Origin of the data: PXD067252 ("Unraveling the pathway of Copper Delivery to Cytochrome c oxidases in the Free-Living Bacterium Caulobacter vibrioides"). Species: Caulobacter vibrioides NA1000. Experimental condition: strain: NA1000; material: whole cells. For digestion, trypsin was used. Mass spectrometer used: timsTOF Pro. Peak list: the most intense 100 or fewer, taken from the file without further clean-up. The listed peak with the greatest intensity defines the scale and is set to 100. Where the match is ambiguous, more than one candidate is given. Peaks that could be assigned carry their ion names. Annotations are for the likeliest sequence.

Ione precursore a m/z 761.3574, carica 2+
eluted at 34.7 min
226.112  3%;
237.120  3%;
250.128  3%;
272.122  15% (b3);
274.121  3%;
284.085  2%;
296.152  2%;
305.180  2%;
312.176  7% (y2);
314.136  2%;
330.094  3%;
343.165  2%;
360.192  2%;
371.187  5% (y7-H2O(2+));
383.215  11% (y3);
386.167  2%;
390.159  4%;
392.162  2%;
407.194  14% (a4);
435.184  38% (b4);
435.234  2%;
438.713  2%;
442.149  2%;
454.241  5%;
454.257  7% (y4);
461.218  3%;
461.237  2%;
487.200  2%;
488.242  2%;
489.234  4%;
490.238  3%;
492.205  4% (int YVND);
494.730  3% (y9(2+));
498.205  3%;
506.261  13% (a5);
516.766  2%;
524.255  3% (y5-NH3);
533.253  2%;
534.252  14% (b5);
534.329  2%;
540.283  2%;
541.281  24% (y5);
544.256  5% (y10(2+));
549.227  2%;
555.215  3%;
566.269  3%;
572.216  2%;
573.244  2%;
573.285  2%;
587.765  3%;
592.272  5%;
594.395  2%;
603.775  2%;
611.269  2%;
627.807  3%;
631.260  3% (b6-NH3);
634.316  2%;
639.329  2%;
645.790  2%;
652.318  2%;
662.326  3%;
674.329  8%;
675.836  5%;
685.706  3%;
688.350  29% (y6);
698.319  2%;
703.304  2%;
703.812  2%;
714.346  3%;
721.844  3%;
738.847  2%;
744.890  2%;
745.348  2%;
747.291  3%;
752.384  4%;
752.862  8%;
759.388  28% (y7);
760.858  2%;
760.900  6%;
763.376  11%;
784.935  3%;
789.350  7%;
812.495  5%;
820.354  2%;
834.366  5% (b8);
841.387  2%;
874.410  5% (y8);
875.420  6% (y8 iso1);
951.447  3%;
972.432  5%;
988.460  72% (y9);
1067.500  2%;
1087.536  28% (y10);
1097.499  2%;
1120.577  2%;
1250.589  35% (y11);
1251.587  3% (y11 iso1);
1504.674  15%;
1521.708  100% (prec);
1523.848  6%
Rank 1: GDVYVNDAFSAAHR [secure, 99%]
Modifications: none
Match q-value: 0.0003
Source protein: Phosphoglycerate kinase (pgk, B8H4J9)
Observed mass: 1520.700 Da
Residues the ladder does not order: G1-V3, H13-R14